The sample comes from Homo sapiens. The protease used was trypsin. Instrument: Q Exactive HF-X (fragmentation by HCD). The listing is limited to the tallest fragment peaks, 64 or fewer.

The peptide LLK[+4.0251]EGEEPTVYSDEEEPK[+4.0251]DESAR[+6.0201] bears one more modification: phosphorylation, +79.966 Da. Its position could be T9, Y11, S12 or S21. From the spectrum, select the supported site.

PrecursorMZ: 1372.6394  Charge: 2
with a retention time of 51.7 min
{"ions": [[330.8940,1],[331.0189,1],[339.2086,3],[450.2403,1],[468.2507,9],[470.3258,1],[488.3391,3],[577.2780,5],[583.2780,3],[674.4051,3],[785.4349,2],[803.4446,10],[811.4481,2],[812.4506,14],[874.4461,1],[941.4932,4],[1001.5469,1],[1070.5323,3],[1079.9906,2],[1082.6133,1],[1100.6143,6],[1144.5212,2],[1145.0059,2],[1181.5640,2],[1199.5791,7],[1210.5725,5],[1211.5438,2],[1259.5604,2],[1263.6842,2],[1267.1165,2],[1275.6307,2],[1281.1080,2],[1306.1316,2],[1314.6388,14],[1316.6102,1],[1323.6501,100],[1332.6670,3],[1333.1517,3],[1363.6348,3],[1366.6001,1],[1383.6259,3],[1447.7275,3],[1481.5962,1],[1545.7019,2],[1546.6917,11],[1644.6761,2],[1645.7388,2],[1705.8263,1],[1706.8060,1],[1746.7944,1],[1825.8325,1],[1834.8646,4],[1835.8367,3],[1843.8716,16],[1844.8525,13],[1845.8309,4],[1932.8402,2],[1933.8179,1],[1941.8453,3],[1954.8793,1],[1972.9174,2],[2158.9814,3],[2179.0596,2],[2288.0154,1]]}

There is a fit between b11 at 1263.6842 and y12 at 1481.5962 and S12, and none between b11 at 1263.6842 and y12 at 1481.5962 and Y11. b10 at 1100.6143, b11 at 1263.6842 and y13 at 1644.6761 will fit S12 but will not fit T9. Compatible with y4 at 468.2507, y7 at 812.4506 and y10 at 1199.5791: S12. Not compatible: S21. It sits on S12: LLK[+4.0251]EGEEPTVYS[+79.9663]DEEEPK[+4.0251]DESAR[+6.0201].

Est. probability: 99%
Ion assignments: 339.2086 is y3; 450.2403 is y4-H2O; 468.2507 is y4; 470.3258 is b4-H2O; 488.3391 is b4; 583.2780 is y5; 674.4051 is b6; 785.4349 is b7-H2O; 803.4446 is b7; 812.4506 is y7; 941.4932 is y8; 1001.5469 is b9; 1070.5323 is y9; 1079.9906 is y19-H3PO4²⁺; 1082.6133 is b10-H2O; 1100.6143 is b10; 1181.5640 is y10-H2O; 1199.5791 is y10; 1210.5725 is y21-H3PO4²⁺; 1259.5604 is y21²⁺; 1263.6842 is b11; 1267.1165 is y22-H3PO4²⁺; 1323.6501 is precursor-H3PO4²⁺; 1363.6348 is precursor-H2O²⁺; 1383.6259 is y12-H3PO4; 1447.7275 is b13-H3PO4; 1481.5962 is y12; 1545.7019 is b13; 1546.6917 is y13-H3PO4; 1644.6761 is y13; 1705.8263 is b15-H3PO4; 1746.7944 is y15-H3PO4; 1834.8646 is b16-H3PO4; 1843.8716 is y16-H3PO4; 1932.8402 is b16; 1941.8453 is y16; 1972.9174 is y17-H3PO4; 2158.9814 is y19-H3PO4; 2179.0596 is b19-H3PO4; 2288.0154 is y20-H3PO4